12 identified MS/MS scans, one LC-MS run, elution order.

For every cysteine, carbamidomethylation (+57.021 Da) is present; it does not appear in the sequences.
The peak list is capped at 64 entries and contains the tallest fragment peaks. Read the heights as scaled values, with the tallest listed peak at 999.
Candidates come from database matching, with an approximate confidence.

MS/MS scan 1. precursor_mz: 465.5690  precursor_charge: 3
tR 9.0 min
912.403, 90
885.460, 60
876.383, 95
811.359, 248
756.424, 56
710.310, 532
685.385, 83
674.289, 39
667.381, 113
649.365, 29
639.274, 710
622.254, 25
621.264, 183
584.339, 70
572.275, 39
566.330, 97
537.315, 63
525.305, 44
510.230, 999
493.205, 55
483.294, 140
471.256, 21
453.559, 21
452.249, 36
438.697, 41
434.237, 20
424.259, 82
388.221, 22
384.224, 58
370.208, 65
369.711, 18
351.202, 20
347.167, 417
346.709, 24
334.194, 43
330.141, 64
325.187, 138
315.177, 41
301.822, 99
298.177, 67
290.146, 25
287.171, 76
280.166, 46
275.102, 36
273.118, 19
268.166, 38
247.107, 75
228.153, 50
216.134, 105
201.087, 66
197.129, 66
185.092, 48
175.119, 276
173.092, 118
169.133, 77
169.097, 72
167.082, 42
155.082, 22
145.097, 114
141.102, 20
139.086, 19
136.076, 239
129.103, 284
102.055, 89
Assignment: SKAPVTTAEYGDR, 0.98
Peak annotations:
E immonium 102.055
Y immonium 136.076
internal-AP-CO 141.102
internal-TA-CO 145.097
internal-TA-H2O 155.082
internal-AP 169.097
internal-PV-CO 169.133
internal-TA 173.092
y1 175.119
internal-PV 197.129
internal-AE 201.087
b2 216.134
y4-NH3++ 247.107
internal-APV 268.166
y2-NH3 273.118
internal-PVT-H2O 280.166
b3 287.171
y2 290.146
internal-PVT 298.177
y3-NH3 330.141
b7-H2O++ 334.194
y3 347.167
b8-H2O++ 369.711
b4 384.224
b9-H2O++ 434.237
b5 483.294
y4-NH3 493.205
y4 510.230
b6-H2O 566.330
b6 584.339
y5-H2O 621.264
y5 639.274
b7-H2O 667.381
b7 685.385
y6 710.310
b8 756.424
y7 811.359
b9 885.460
y8 912.403

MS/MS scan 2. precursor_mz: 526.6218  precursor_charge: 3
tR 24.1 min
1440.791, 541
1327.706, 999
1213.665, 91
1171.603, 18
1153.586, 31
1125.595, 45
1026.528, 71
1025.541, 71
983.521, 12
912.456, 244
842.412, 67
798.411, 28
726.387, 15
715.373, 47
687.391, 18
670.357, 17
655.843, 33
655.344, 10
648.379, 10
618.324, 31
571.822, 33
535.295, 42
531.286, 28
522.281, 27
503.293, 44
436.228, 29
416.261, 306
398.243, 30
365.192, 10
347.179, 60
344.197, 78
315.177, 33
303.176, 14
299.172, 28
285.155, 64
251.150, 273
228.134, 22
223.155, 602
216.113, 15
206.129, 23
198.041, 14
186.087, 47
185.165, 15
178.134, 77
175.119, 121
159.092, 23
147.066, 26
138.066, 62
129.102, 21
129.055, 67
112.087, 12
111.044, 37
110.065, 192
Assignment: HINAVLAGDRDIGAR, 0.99
Peak annotations:
R-NH3 immonium 112.087
y1 175.119
internal-NA 186.087
a2 223.155
internal-IN 228.134
b2 251.150
internal-NAV 285.155
internal-INA 299.172
y3 303.176
y6++ 344.197
b3-H2O 347.179
b3 365.192
y4 416.261
b4 436.228
y10++ 522.281
y5 531.286
b5 535.295
y11++ 571.822
b6 648.379
y13-H2O++ 655.344
y13-NH3++ 655.843
y6-NH3 670.357
y6 687.391
y8-NH3 842.412
y9-H2O 912.456
y10-H2O 1025.541
y10-NH3 1026.528
y11-NH3 1125.595
y12 1213.665
y13 1327.706
y14 1440.791

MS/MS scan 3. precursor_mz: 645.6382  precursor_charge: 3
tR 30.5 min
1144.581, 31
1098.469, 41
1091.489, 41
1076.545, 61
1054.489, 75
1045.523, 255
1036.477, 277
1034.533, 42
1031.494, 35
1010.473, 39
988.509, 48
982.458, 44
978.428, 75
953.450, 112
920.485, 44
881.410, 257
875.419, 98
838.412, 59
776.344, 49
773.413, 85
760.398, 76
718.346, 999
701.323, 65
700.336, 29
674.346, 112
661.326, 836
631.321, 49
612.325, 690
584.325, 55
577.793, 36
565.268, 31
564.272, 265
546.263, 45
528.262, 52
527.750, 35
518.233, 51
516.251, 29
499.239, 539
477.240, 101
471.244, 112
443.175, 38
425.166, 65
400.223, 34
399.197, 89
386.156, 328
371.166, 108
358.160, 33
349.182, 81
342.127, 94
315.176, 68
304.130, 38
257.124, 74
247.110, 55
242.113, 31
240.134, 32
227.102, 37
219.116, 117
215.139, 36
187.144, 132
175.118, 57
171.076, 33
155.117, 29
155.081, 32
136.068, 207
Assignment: [Gln->pyro-Glu]-QHHILPEDTYGPSQSSR, 0.99
Peak annotations:
internal-GP 155.081
y1 175.118
internal-PE 227.102
internal-GPS 242.113
internal-PED 342.127
y3 349.182
a3 358.160
b3 386.156
internal-PEDT 443.175
a4 471.244
y4 477.240
b4 499.239
b9++ 527.750
y5-H2O 546.263
y5 564.272
a5 584.325
b5 612.325
y6 661.326
y7-H2O 700.336
y7-NH3 701.323
y7 718.346
b7 838.412
y8 881.410
b8 953.450
y9 982.458
b9-H2O 1036.477
b9 1054.489
Further peaks fit a co-eluting peptide: M[Oxidation]VGLDTQQVER [z=2] - b2 247.110, b3 304.130, y6 760.398, y7 875.419, y8 988.509, y9 1045.523

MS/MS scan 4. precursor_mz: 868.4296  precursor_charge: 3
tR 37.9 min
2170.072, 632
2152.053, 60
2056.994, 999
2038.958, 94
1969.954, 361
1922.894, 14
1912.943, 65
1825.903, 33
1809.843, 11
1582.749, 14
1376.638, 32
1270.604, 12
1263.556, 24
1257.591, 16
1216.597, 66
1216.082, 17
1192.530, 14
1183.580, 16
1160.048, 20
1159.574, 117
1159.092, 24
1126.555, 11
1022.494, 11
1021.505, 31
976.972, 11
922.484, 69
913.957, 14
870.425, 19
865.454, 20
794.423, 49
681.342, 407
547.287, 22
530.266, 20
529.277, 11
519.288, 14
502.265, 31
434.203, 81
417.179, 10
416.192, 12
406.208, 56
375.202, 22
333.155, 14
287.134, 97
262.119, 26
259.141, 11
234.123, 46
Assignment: TANFLSGSSRPQSSGGFGAIPTNHGR, 0.99
Peak annotations:
internal-NF-CO 234.123
a3 259.141
internal-NF 262.119
b3 287.134
internal-ANF 333.155
internal-NFL 375.202
a4 406.208
b4-H2O 416.192
b4-NH3 417.179
b4 434.203
a5 519.288
b5-H2O 529.277
b5-NH3 530.266
b5 547.287
y6 681.342
y7 794.423
y8 865.454
y9 922.484
y20-NH3++ 976.972
b10 1021.505
y11 1126.555
y23++ 1159.092
y12 1183.580
y24++ 1216.082
y13 1270.604
y16 1582.749
b19 1809.843
y18 1825.903
y19 1912.943
y20 1969.954
y21-H2O 2038.958
y21 2056.994
y22-H2O 2152.053
y22 2170.072

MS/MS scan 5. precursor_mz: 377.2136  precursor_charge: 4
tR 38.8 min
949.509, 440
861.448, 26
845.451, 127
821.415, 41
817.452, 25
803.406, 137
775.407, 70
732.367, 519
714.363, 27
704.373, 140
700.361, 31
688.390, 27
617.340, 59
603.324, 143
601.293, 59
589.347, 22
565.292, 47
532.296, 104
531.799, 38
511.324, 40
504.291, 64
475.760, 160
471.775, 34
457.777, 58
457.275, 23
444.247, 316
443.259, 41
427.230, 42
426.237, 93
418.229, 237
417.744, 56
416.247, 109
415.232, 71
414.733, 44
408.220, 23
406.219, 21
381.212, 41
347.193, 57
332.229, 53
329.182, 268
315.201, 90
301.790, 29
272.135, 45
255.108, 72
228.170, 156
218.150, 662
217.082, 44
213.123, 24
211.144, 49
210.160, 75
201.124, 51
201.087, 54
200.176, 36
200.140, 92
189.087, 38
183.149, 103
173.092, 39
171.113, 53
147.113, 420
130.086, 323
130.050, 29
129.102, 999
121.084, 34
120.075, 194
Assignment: KVSEIDRLFAEAK, 0.99
Peak annotations:
y1-H2O 129.102
y1-NH3 130.086
y1 147.113
internal-AE-CO 173.092
internal-SE-CO 189.087
y2-H2O 200.140
a2 200.176
internal-AE 201.087
y2-NH3 201.124
b2-H2O 210.160
b2-NH3 211.144
internal-SE 217.082
y2 218.150
b2 228.170
internal-DR 272.135
b3 315.201
y3-H2O 329.182
y3 347.193
b7-NH3++ 406.219
b7++ 414.733
a4 416.247
y7++ 417.744
y4 418.229
b4-H2O 426.237
b4 444.247
y9++ 531.799
y5 565.292
y7-NH3 817.452
y8 949.509

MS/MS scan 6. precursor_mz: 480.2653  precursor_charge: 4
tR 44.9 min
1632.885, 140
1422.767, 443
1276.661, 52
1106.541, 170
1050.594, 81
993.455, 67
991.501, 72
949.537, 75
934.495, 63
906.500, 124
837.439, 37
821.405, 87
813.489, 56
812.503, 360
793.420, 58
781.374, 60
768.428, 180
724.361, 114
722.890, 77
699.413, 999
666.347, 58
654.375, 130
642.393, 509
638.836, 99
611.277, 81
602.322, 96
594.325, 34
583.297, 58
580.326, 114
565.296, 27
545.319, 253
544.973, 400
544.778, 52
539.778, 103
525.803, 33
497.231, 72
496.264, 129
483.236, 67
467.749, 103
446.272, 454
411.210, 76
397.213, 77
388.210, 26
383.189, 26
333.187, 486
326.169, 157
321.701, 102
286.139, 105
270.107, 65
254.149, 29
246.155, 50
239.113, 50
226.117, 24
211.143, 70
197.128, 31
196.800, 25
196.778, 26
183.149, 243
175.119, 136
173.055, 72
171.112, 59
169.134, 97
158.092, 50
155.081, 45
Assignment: LGDPLDKETHLGPVISAR, 0.99
Peak annotations:
internal-GP 155.081
y1-NH3 158.092
internal-PV-CO 169.134
b2 171.112
internal-GD 173.055
y1 175.119
internal-PL-CO 183.149
internal-PV 197.128
internal-PL 211.143
internal-TH 239.113
y2 246.155
internal-GPV 254.149
internal-GDP 270.107
b3 286.139
y6++ 321.701
internal-DPL 326.169
y3 333.187
b4 383.189
y4 446.272
y10++ 525.803
b10-H2O++ 544.778
y15+++ 544.973
y17+++ 602.322
b12++ 638.836
y6 642.393
y12++ 654.375
y7 699.413
y14++ 768.428
b15++ 793.420
y8 812.503
y10 1050.594
b10 1106.541
b12 1276.661
y13 1422.767
y15 1632.885

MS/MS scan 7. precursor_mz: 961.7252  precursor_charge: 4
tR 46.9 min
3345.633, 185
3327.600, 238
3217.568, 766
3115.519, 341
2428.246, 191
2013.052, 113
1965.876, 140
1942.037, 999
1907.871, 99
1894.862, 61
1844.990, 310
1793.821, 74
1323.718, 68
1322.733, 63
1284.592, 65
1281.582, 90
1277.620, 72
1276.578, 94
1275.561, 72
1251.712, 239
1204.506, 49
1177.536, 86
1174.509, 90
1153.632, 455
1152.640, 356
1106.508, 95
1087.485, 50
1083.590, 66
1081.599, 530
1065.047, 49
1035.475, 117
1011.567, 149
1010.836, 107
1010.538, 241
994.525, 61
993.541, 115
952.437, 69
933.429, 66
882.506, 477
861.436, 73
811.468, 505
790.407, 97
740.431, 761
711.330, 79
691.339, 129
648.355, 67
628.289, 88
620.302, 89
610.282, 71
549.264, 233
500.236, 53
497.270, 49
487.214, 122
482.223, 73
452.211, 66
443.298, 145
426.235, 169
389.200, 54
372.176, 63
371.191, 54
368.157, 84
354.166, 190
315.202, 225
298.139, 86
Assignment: EIEQQTSGDDTLVGDKDAPPPAADAAVAAQAAPAEKPAK, 0.90
Peak annotations:
internal-PAE 298.139
y3 315.202
b3-H2O 354.166
internal-IEQ 371.191
b3 372.176
internal-PAEK 426.235
y4 443.298
internal-PPAAD 452.211
b4-H2O 482.223
internal-EQQT 487.214
y10-NH3++ 497.270
b4 500.236
internal-PPPAAD 549.264
b5-H2O 610.282
b5 628.289
b6-H2O 711.330
y7 740.431
y8 811.468
y9 882.506
y10-NH3 993.541
y11 1081.599
y12 1152.640
b11 1204.506
y13 1251.712
y14 1322.733
y20 1844.990
y21 1942.037
y22 2013.052
y26 2428.246
y33 3115.519
y35-NH3 3327.600

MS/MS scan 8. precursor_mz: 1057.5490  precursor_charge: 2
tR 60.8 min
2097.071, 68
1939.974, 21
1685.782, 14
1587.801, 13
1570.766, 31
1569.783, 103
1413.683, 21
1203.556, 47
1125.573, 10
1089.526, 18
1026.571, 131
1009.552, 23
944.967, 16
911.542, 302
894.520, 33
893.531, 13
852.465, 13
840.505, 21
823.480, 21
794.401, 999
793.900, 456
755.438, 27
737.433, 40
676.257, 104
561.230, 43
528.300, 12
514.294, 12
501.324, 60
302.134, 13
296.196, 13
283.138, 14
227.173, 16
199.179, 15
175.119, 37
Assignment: LLSVDPANYDDAPLEGIRR, 0.90
Peak annotations:
y1 175.119
a2 199.179
b2 227.173
internal-PAN 283.138
b3-H2O 296.196
internal-SVD 302.134
y4 501.324
b5 528.300
internal-PANYD 561.230
internal-PANYDD 676.257
y14++ 793.900
y7-NH3 823.480
y7 840.505
y8-H2O 893.531
y8-NH3 894.520
y8 911.542
y9 1026.571
b11 1203.556
b18 1939.974

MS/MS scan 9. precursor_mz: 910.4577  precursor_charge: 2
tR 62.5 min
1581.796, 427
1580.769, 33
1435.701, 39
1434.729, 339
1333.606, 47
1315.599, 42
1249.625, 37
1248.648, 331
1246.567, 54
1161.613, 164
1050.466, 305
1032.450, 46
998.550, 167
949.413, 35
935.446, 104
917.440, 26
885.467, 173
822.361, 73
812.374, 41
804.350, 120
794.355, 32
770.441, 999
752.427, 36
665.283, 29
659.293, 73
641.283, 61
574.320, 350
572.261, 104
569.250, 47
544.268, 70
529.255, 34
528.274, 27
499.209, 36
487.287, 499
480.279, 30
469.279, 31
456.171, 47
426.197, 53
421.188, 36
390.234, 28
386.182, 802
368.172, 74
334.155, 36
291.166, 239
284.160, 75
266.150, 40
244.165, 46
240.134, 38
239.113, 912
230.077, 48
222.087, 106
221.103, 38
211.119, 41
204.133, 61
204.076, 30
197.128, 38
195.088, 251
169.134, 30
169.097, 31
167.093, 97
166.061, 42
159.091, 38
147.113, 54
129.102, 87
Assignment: THFWSYLDPVSPVSGK, 0.99
Peak annotations:
y1-H2O 129.102
y1 147.113
W immonium 159.091
internal-PV-CO 169.134
internal-PV 197.128
y2 204.133
a2 211.119
b2-H2O 221.103
b2 239.113
internal-PVS-H2O 266.150
internal-PVS 284.160
y3 291.166
internal-FW 334.155
b3-H2O 368.172
b3 386.182
y4 390.234
internal-FWS 421.188
y5-H2O 469.279
internal-PVSPV 480.279
y5 487.287
a4 544.268
b4 572.261
y6 574.320
b5-H2O 641.283
b5 659.293
y8-H2O 752.427
y8 770.441
b6-H2O 804.350
b6 822.361
y9 885.467
b7 935.446
y10 998.550
b8-H2O 1032.450
b8 1050.466
y11 1161.613
y12 1248.648
b11-H2O 1315.599
y13 1434.729
y14 1581.796

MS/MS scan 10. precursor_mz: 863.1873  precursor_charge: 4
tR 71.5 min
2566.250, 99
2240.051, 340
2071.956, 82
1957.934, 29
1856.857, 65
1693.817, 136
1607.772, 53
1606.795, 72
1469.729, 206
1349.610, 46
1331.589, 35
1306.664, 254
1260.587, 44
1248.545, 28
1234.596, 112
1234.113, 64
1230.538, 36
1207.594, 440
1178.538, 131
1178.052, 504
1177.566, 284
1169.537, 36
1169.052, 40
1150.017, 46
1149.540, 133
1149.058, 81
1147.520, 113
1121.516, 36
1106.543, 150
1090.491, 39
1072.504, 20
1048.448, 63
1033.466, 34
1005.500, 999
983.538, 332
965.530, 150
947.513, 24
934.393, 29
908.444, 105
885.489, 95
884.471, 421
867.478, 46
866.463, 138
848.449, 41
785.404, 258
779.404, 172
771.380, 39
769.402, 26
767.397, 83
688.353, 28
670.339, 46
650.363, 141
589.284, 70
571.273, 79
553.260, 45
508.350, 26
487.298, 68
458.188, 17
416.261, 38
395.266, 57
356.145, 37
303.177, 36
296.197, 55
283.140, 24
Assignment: LTGSTEPVVVLGGPANTYSHYVTTPEEYAIQR, 0.99
Peak annotations:
internal-PAN 283.140
internal-PVV 296.197
y2 303.177
internal-PEE 356.145
internal-PVVV 395.266
y3 416.261
y4 487.298
internal-PVVVL 508.350
b6-H2O 571.273
b6 589.284
y5 650.363
b8-H2O 767.397
y6 779.404
b8 785.404
b9-H2O 866.463
b9 884.471
y7 908.444
b10-H2O 965.530
b10 983.538
y8 1005.500
y9 1106.543
y20++ 1149.058
y21-NH3++ 1169.052
y21++ 1177.566
y10 1207.594
y22++ 1234.113
y11 1306.664
y12 1469.729
y13 1606.795
y14 1693.817
y15 1856.857
y16 1957.934
y17 2071.956
y19 2240.051
y23 2566.250

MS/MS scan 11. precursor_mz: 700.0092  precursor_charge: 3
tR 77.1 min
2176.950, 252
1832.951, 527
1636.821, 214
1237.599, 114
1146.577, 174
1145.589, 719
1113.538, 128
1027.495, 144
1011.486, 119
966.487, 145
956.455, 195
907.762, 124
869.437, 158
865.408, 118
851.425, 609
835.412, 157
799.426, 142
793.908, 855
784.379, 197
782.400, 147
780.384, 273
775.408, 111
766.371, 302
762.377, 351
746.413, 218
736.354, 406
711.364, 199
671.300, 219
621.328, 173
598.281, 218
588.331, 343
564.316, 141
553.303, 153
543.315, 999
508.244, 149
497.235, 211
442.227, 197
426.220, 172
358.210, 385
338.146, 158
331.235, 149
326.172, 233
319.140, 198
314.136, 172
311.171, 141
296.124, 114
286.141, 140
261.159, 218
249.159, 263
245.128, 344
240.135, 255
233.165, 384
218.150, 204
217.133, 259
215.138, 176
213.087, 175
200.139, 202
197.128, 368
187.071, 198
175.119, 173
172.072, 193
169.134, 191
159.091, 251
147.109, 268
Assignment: YLLDPLFENQESGAYPNK, 0.90
Peak annotations:
a2 249.159
y2 261.159
y3 358.210
y9++ 497.235
y7 736.354
y8 865.408

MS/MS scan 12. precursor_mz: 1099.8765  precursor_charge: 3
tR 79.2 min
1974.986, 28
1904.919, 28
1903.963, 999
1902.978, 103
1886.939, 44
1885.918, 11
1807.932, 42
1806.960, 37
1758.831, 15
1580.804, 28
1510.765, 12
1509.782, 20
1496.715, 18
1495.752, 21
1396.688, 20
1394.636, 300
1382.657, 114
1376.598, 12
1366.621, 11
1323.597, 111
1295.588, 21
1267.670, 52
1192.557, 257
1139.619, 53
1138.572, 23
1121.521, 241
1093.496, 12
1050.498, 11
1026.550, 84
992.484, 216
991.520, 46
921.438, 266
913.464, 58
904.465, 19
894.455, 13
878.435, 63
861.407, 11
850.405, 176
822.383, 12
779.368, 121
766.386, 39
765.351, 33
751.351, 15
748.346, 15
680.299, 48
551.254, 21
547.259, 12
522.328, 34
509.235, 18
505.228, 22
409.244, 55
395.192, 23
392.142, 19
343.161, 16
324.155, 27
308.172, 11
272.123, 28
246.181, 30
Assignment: AHVNEEVAAAEAMAPPEANQQILFEDIYVK, 0.99
Peak annotations:
y2 246.181
internal-AAE 272.123
b3 308.172
internal-PPE 324.155
internal-VNE 343.161
internal-FED 392.142
internal-APPE 395.192
y3 409.244
internal-LFED 505.228
internal-PPEAN 509.235
y4 522.328
b5 551.254
b6 680.299
b7 779.368
b8 850.405
y7 913.464
b9 921.438
b10 992.484
y8 1026.550
b11 1121.521
y9 1139.619
b12 1192.557
b13 1323.597
b14 1394.636
y12 1509.782
y16-NH3 1886.939
y16 1903.963

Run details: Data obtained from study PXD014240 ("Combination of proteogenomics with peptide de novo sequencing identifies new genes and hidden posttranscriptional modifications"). Sample from Sordaria macrospora. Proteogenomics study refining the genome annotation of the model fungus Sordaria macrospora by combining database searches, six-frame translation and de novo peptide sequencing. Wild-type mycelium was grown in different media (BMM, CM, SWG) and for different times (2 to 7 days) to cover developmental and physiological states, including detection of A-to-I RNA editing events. Sample details: strain: R19027 (wild type); genotype: wild type; genome: PRJNA391581; material: mycelium; time: 7 days; medium: BMM liquid medium; method: trypsin digestion, pH 8. Digestion of the proteins employed trypsin.